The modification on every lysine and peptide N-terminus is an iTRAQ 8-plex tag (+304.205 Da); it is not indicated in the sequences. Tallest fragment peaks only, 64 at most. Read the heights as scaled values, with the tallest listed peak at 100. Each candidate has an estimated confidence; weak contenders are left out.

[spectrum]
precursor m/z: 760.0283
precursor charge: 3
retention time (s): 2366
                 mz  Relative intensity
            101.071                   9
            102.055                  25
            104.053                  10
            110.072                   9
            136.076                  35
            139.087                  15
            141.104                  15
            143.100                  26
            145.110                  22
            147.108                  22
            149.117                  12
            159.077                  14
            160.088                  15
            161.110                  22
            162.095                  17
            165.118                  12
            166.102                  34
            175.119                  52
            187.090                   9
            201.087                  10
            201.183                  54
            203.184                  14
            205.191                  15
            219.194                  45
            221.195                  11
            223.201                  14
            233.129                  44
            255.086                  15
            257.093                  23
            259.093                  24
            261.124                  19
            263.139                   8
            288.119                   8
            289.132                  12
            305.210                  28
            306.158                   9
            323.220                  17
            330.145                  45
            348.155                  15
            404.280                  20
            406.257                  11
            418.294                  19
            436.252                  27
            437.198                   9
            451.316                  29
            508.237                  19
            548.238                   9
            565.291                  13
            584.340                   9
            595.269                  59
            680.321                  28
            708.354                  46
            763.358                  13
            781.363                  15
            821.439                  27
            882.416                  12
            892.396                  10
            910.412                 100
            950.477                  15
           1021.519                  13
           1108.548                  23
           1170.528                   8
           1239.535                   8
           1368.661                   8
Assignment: MEDTEPYSAELLSAMMR
Reliability: firm, 99%
Modifications: only the fixed ones
Theoretical neutral mass: 2277.0634 Da
Precursor error: -0.1 ppm
Explained intensity: 58%
Bonds covered: 15 of 16
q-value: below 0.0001
Observed mass: 2277.063 Da
Ion assignments: 910.412 -> b5; 595.269 -> y5; 175.119 -> y1; 708.354 -> y6; 330.145 -> PYS-H2O internal; 233.129 -> PY-CO internal; 136.076 -> imm. Y; 305.210 -> tag ion; 680.321 -> b3; 821.439 -> y7; 436.252 -> b1; 102.055 -> imm. E; 1108.548 -> y10; 261.124 -> PY internal; 508.237 -> y4; 950.477 -> y8; 781.363 -> b4; 348.155 -> PYS internal; 159.077 -> SA internal; 763.358 -> b4-H2O; 1021.519 -> y9; 565.291 -> b2; 882.416 -> a5; 289.132 -> y2-NH3; 201.087 -> AE internal; 892.396 -> b5-H2O; 104.053 -> imm. M; 306.158 -> y2; 548.238 -> PYSAE internal; 437.198 -> y3; 288.119 -> SAE internal; 1170.528 -> b7; 1368.661 -> y12

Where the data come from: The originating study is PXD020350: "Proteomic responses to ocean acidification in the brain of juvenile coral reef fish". The sample was sourced from Acanthochromis polyacanthus. Conditions of this sample: material: whole brain; time: juvenile, 5 weeks old; extract: protein, tryptic peptides, SCX fractionated; mixed channels: control and elevated CO2 (short-term, long-term, inter-generational) for sensitive and tolerant parental phenotypes. Proteins were digested with trypsin. Spectra from Q Exactive HF.